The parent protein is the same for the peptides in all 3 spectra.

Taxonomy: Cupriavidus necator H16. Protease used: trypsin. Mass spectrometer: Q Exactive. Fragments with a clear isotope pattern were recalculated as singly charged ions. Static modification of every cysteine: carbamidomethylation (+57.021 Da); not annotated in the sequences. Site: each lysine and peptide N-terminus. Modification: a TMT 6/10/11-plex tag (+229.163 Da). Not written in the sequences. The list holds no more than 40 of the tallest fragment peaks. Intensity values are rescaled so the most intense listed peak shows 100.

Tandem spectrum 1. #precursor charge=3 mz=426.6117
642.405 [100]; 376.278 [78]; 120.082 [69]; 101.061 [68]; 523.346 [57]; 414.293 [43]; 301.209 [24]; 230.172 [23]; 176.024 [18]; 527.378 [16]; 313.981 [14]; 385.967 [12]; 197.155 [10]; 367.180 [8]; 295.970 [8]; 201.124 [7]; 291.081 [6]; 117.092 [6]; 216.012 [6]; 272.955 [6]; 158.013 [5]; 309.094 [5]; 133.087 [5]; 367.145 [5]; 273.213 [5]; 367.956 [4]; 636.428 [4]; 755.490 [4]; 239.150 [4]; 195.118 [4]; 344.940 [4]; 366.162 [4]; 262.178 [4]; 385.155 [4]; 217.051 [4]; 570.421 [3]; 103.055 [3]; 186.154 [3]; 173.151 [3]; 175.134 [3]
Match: ALLDLFK
Estimated confidence: near certain
Explained peaks: b4 at 642.405, y1 at 376.278, imm(F) at 120.082, y2 at 523.346, b2 at 414.293, b1 at 301.209, tag ion at 230.172, b3 at 527.378, a1 at 273.213, y3 at 636.428, b5 at 755.490, y2^2 at 262.178

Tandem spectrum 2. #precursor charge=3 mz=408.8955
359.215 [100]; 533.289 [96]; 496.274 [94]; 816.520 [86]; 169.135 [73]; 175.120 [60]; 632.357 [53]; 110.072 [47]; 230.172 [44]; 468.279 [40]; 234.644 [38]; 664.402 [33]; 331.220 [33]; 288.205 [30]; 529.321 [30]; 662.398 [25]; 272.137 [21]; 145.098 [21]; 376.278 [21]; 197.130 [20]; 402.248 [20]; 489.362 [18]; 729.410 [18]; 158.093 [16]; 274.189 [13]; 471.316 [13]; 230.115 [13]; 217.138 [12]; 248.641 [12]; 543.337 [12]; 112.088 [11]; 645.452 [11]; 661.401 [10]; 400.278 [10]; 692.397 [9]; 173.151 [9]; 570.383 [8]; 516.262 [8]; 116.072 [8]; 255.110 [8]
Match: EHPVMLNR
Estimated confidence: near certain
Explained peaks: b1 at 359.215, y4 at 533.289, b2 at 496.274, int PV-CO at 169.135, y1 at 175.120, y5 at 632.357, imm(H) at 110.072, tag ion at 230.172, a2 at 468.279, a4 at 664.402, a1 at 331.220, y2-NH3 at 272.137, int PV at 197.130, y3 at 402.248, y6 at 729.410, y1-NH3 at 158.093, b2^2 at 248.641, imm(R-NH3) at 112.088, b4 at 692.397, y4-NH3 at 516.262

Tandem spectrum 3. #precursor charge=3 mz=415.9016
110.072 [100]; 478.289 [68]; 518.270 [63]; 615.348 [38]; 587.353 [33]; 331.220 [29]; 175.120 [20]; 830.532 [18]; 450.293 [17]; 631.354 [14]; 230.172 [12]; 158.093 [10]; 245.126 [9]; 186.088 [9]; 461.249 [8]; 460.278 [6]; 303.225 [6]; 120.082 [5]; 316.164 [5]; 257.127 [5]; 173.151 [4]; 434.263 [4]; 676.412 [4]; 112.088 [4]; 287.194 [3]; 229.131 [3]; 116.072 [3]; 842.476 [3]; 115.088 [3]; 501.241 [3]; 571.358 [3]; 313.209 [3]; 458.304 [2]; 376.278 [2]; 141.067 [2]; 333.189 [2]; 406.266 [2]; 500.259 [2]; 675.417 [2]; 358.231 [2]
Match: TFHIGGAASR
Estimated confidence: near certain
Explained peaks: imm(H) at 110.072, b2 at 478.289, y6 at 518.270, b3 at 615.348, a3 at 587.353, b1 at 331.220, y1 at 175.120, a2 at 450.293, y7 at 631.354, tag ion at 230.172, y1-NH3 at 158.093, y2-NH3 at 245.126, int GGA at 186.088, y5 at 461.249, b2-H2O at 460.278, a1 at 303.225, imm(F) at 120.082, y3-NH3 at 316.164, int GGAA at 257.127, imm(R-NH3) at 112.088, b6 at 842.476, y6-NH3 at 501.241, y3 at 333.189, y6-H2O at 500.259

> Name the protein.
DNA-directed RNA polymerase subunit beta' (rpoC, Q0K607).

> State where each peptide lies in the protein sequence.
ALLDLFK (3-9), EHPVMLNR (419-426), TFHIGGAASR (940-949).

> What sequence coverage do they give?
2% coverage, from 25 of 1415 residues.